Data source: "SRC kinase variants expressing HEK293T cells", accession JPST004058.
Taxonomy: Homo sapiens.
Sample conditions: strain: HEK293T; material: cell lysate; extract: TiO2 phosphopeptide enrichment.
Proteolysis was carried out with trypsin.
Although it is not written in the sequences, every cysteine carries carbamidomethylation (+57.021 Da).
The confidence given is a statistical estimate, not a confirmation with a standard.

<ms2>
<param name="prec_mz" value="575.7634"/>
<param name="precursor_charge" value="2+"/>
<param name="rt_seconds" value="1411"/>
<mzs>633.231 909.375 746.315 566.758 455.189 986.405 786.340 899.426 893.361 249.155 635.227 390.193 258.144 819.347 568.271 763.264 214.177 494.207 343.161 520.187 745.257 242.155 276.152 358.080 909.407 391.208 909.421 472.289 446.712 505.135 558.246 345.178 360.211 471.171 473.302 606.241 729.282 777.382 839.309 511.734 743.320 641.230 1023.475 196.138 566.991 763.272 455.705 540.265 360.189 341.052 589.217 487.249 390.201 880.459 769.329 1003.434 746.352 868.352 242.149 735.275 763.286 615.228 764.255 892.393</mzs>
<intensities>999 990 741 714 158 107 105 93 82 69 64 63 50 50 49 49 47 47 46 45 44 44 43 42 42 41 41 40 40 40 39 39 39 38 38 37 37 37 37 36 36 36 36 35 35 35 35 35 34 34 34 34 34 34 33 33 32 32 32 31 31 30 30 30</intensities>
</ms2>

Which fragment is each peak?
* 276.152 = y2 +EK
* 390.201 = y3 +N
* 633.231 = y4 +Y[Phospho]
* 746.315 = y5 +I
* 909.375 = y6 +Y
* 455.189 = y6++
* 511.734 = y7++ +I
* 242.149 = b2 +QI
* 258.144 = y2-H2O
* 615.228 = y4-H2O
* 729.282 = y5-NH3
* 743.320 = b5-H2O
* 986.405 = b7-H2O
* 566.758 = precursor-H2O++
* 358.080 = Y[Phospho]N internal
* 520.187 = YIY[Phospho] internal

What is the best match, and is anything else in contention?
QIYIY[Phospho]NEK (99%)

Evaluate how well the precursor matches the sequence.
The theoretical m/z is 575.7626, which gives an error of +1.3 ppm.

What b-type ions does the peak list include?
b2.